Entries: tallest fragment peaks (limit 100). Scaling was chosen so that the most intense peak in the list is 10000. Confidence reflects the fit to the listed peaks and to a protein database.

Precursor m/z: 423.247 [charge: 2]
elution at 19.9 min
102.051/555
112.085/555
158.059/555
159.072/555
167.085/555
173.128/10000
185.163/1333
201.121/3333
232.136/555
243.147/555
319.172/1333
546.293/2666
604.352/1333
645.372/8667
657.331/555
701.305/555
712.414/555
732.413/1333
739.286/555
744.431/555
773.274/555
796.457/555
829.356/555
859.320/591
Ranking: {"TVVNLSGR": 0.50, "TVVNISGR": 0.50}
Leucine and isoleucine cannot be told apart here.
Neutral mass: 844.479 Da
Identified fragments for the leading candidate: 232.136 y2, 319.172 y3, 546.293 y5, 645.372 y6, 744.431 y7, 201.121 b2, 173.128 a2, 112.085 imm(R-NH3)

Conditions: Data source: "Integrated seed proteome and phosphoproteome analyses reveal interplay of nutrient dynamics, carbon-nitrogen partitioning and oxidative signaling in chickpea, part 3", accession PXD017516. Source organism: Cicer arietinum. Phosphoproteome study of chickpea seeds across three sequential developmental phases (nutrient synthesis, accumulation and utilization), spanning the photoheterotrophic developing seed to mature and germinating seeds. TiO2-enriched phosphopeptides from each phase were analysed in triplicate. Protease for the digest: trypsin. The mass spectrometer was TripleTOF 6600.